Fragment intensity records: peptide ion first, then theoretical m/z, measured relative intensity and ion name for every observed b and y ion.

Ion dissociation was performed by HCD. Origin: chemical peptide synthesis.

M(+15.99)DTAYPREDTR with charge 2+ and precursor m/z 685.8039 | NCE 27
-----
	{175.119, 0.02} (y_1)
	{263.070, 0.01} (b_2)
	{276.167, 1.00} (y_2)
	{364.117, 0.01} (b_3)
	{387.199, 0.01} (y_6++)
	{391.194, 0.02} (y_3)
	{435.154, 0.01} (b_4)
	{468.730, 0.01} (y_7++)
	{504.249, 0.01} (y_8++)
	{520.236, 0.01} (y_4)
	{554.773, 0.29} (y_9++)
	{598.218, 0.01} (b_5)
	{612.286, 0.01} (y_10++)
	{773.390, 0.01} (y_6)
	{980.414, 0.01} (b_8)
	{1095.441, 0.49} (b_9)
	{1196.489, 0.01} (b_10)
-----

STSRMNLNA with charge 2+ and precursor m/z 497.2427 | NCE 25
-----
	{189.087, 0.29} (b_2)
	{204.098, 0.42} (y_2)
	{317.182, 0.04} (y_3)
	{339.155, 0.10} (b_6++)
	{395.697, 0.18} (b_7++)
	{431.225, 0.02} (y_4)
	{432.220, 0.07} (b_4)
	{452.719, 0.18} (b_8++)
	{563.261, 0.08} (b_5)
	{677.304, 0.56} (b_6)
	{790.388, 1.00} (b_7)
	{805.398, 0.23} (y_7)
	{904.431, 0.08} (b_8)
-----

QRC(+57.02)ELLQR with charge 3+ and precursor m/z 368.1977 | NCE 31
-----
	{175.119, 0.50} (y_1)
	{208.634, 0.01} (y_3++)
	{223.102, 0.02} (b_3++)
	{285.167, 0.10} (b_2)
	{287.624, 0.03} (b_4++)
	{303.178, 0.67} (y_2)
	{344.166, 0.01} (b_5++)
	{400.708, 0.01} (b_6++)
	{416.262, 1.00} (y_3)
	{487.764, 0.07} (y_7++)
	{529.346, 0.21} (y_4)
	{574.240, 0.45} (b_4)
	{658.388, 0.04} (y_5)
	{687.324, 0.11} (b_5)
	{800.408, 0.01} (b_6)
	{818.419, 0.05} (y_6)
-----

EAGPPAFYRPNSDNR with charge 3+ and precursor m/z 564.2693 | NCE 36
-----
	{175.119, 0.25} (y_1)
	{201.087, 0.05} (b_2)
	{289.162, 0.59} (y_2)
	{511.244, 0.11} (y_8++)
	{584.778, 0.25} (y_9++)
	{620.297, 0.22} (y_10++)
	{668.823, 1.00} (y_11++)
	{702.317, 0.15} (y_6)
	{717.350, 0.09} (y_12++)
	{745.860, 0.27} (y_13++)
	{781.379, 0.08} (y_14++)
-----

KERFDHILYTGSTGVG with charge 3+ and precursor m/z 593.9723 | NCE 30
-----
	{175.108, 0.15} (y_2)
	{232.129, 0.03} (y_3)
	{258.145, 0.02} (b_2)
	{407.204, 0.06} (b_6++)
	{463.746, 0.17} (b_7++)
	{520.288, 0.24} (b_8++)
	{601.819, 0.25} (b_9++)
	{652.343, 0.20} (b_10++)
	{676.341, 0.10} (b_5)
	{680.854, 0.39} (b_11++)
	{724.370, 0.21} (b_12++)
	{774.894, 0.09} (b_13++)
	{803.405, 1.00} (b_14++)
	{813.400, 0.05} (b_6)
	{926.484, 0.09} (b_7)
	{1039.568, 0.08} (b_8)
-----

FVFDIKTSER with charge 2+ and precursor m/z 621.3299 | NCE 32
-----
	{175.119, 0.45} (y_1)
	{247.144, 0.72} (b_2)
	{304.162, 0.04} (y_2)
	{310.672, 0.09} (y_5++)
	{367.214, 0.21} (y_6++)
	{391.194, 0.18} (y_3)
	{394.213, 0.04} (b_3)
	{424.727, 0.19} (y_7++)
	{492.241, 0.79} (y_4)
	{498.261, 0.48} (y_8++)
	{509.239, 0.13} (b_4)
	{547.796, 0.09} (y_9++)
	{620.336, 1.00} (y_5)
-----

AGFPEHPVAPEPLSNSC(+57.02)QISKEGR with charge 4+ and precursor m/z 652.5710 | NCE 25
-----
	{129.066, 0.04} (b_2)
	{232.140, 0.04} (y_2)
	{276.134, 0.13} (b_3)
	{361.183, 0.01} (y_3)
	{373.187, 0.01} (b_4)
	{418.208, 0.02} (b_8++)
	{453.727, 0.03} (b_9++)
	{489.245, 0.02} (y_8++)
	{492.581, 0.78} (y_13+++)
	{502.253, 0.04} (b_10++)
	{532.761, 0.03} (y_9++)
	{566.775, 0.10} (b_11++)
	{567.946, 0.34} (y_15+++)
	{576.310, 0.03} (y_5)
	{589.783, 0.08} (y_10++)
	{591.625, 0.05} (y_16+++)
	{615.301, 0.03} (b_12++)
	{633.299, 0.38} (y_11++)
	{639.289, 0.06} (b_6)
	{656.998, 0.04} (y_18+++)
	{671.843, 0.01} (b_13++)
	{689.394, 0.01} (y_6)
	{689.841, 0.13} (y_12++)
	{702.685, 0.09} (y_19+++)
	{738.367, 1.00} (y_13++)
	{745.699, 0.02} (y_20+++)
	{749.700, 0.01} (b_21+++)
	{772.381, 0.09} (b_15++)
	{778.050, 0.93} (y_21+++)
	{802.888, 0.04} (y_14++)
	{827.073, 0.10} (y_22+++)
	{835.410, 0.05} (b_8)
	{846.080, 0.12} (y_23+++)
	{851.415, 0.17} (y_15++)
	{886.933, 0.04} (y_16++)
	{906.447, 0.24} (b_9)
	{936.468, 0.01} (y_17++)
	{984.994, 0.11} (y_18++)
	{1132.542, 0.14} (b_11)
	{1265.590, 0.01} (y_11)
-----

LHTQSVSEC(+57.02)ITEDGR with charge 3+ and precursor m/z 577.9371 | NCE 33
-----
	{175.119, 0.03} (y_1)
	{232.140, 0.34} (y_2)
	{251.150, 0.13} (b_2)
	{289.132, 0.04} (y_5++)
	{333.682, 0.01} (b_6++)
	{345.674, 0.01} (y_6++)
	{347.167, 0.17} (y_3)
	{352.198, 0.05} (b_3)
	{377.198, 0.03} (b_7++)
	{425.690, 0.04} (y_7++)
	{441.719, 0.01} (b_8++)
	{476.210, 0.23} (y_4)
	{480.257, 0.06} (b_4)
	{521.735, 0.06} (b_9++)
	{567.289, 0.11} (b_5)
	{577.258, 1.00} (y_5)
	{666.357, 0.16} (b_6)
	{690.342, 0.28} (y_6)
	{753.389, 0.07} (b_7)
	{850.372, 0.19} (y_7)
	{882.432, 0.08} (b_8)
	{979.415, 0.05} (y_8)
	{1042.462, 0.15} (b_9)
	{1066.447, 0.06} (y_9)
-----

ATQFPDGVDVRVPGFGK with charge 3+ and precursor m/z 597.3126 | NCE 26
-----
	{147.113, 0.01} (y_1)
	{173.092, 0.06} (b_2)
	{204.134, 0.01} (y_2)
	{301.151, 0.11} (b_3)
	{351.203, 0.01} (y_3)
	{430.261, 0.11} (y_8++)
	{487.775, 0.01} (y_9++)
	{505.277, 0.03} (y_5)
	{537.309, 0.01} (y_10++)
	{565.819, 0.08} (y_11++)
	{604.345, 0.01} (y_6)
	{623.333, 0.05} (y_12++)
	{643.330, 0.01} (b_12++)
	{671.859, 1.00} (y_13++)
	{745.394, 0.55} (y_14++)
	{760.446, 0.01} (y_7)
	{809.423, 0.12} (y_15++)
	{859.515, 0.03} (y_8)
	{974.542, 0.02} (y_9)
	{1130.632, 0.01} (y_11)
	{1342.711, 0.01} (y_13)
-----

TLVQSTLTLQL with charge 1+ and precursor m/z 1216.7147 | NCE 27
-----
	{215.139, 0.47} (b_2)
	{260.160, 0.29} (y_2)
	{314.207, 0.36} (b_3)
	{373.245, 0.13} (y_3)
	{442.266, 0.72} (b_4)
	{474.292, 0.14} (y_4)
	{529.298, 0.70} (b_5)
	{587.376, 0.21} (y_5)
	{630.346, 0.71} (b_6)
	{688.424, 0.20} (y_6)
	{743.430, 0.96} (b_7)
	{775.456, 0.18} (y_7)
	{844.477, 1.00} (b_8)
	{903.515, 0.56} (y_8)
	{957.562, 0.54} (b_9)
	{1002.583, 0.05} (y_9)
	{1085.620, 0.34} (b_10)
-----